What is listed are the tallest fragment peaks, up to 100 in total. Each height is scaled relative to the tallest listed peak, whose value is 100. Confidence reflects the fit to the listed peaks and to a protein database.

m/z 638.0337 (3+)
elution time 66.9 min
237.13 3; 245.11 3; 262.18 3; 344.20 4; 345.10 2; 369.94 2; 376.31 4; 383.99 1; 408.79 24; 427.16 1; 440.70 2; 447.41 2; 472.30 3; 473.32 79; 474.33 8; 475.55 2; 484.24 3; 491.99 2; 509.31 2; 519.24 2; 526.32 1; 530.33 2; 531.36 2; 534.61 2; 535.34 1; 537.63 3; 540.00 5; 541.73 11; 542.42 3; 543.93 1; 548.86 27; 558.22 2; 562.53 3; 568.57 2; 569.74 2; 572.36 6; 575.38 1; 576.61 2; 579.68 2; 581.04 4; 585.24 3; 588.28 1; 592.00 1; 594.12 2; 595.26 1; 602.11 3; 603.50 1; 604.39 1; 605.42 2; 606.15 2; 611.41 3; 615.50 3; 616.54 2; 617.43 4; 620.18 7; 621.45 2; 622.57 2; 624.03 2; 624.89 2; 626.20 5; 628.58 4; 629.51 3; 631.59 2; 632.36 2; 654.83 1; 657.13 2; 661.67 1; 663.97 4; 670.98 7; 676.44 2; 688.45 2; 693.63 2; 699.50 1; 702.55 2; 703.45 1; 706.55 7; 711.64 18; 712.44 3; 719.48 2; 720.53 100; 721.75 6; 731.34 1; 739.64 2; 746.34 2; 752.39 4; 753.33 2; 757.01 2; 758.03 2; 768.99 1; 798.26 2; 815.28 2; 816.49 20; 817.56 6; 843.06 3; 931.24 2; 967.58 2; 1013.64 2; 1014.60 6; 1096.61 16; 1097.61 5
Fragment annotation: 376.31 is y1 | 473.32 is y2 | 572.36 is y3 | 719.48 is y4 | 816.49 is y5 | 408.79 is y5^2+ | 843.06 is y13^2+ | 752.39 is b7 | 967.58 is b9 | 484.24 is b9^2+ | 1096.61 is b10 | 548.86 is b10^2+ | 670.98 is b12^2+ | 720.53 is b13^2+ | 711.64 is b13-H2O^2+ | 474.33 is y2 13C | 753.33 is b7 13C | 817.56 is y5 13C | 1097.61 is b10 13C
Top hit: ARPNTVISQEPFVPK(tmt) - near certain, 99%
Monoisotopic mass: 1911.0781 Da | Error: +0.6 ppm | Share of listed intensity explained: 62% | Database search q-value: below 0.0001 | Source protein: Targeting protein for Xklp2 (TPX2, Q9ULW0) | Protein positions: 627-641 | Observed mass: 1911.079 Da | Order taken from the database: A1-R2, P3-I7, S8-Q9

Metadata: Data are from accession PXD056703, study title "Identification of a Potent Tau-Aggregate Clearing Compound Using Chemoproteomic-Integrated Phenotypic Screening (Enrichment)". Material from Homo sapiens was analysed. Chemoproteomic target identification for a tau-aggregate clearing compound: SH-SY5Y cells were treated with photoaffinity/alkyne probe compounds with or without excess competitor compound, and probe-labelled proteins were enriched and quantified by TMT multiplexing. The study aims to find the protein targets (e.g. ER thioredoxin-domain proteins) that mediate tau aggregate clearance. Recorded for this sample: strain: SH-SY5Y; material: cell lysate; extract: streptavidin enrichment of probe-labelled proteins. Cleaved with trypsin. Tandem mass spectra were obtained on Orbitrap Fusion Lumos by means of CID fragmentation. Expect fragment mass errors of up to 0.5 m/z.